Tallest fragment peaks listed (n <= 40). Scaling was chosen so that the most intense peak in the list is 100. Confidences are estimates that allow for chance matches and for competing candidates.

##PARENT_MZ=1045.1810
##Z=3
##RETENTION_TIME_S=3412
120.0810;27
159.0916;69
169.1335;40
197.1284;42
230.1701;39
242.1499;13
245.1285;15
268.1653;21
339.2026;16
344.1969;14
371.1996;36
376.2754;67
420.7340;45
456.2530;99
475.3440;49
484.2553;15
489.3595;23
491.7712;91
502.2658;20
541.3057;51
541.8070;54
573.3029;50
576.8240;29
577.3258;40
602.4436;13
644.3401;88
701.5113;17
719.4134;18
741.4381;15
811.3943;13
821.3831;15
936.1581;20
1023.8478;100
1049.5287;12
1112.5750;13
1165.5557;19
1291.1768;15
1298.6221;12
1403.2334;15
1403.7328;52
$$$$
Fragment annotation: 376.2754 y1 | 475.3440 y2 | 719.4134 y4 | 1049.5287 y7 | 821.3831 y12^2 | 741.4381 b5-CH4SO | 1023.8478 p-CH4SO^3 | 120.0810 immonium F | 159.0916 immonium W | 230.1701 intact tag
Sequence: [TMT6plex]-M[Oxidation]LLSDGTFWPVPVVC[Carbamidomethyl]DTNDEDVK[TMT6plex] and a sodium ion in place of a proton (+21.982 Da), position not fixed by the fragments
Est. probability: 40%
Competing matches: none of these 60%
Measured neutral mass: 3132.521 Da

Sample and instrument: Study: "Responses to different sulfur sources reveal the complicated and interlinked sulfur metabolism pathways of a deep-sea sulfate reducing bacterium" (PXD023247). In terms of species, the sample is from Oceanidesulfovibrio marinus. Recorded for this sample: run type: fraction series; strain: CS1; material: cells. For digestion, trypsin was used. The instrument was Q Exactive Plus, and the fragmentation method was HCD.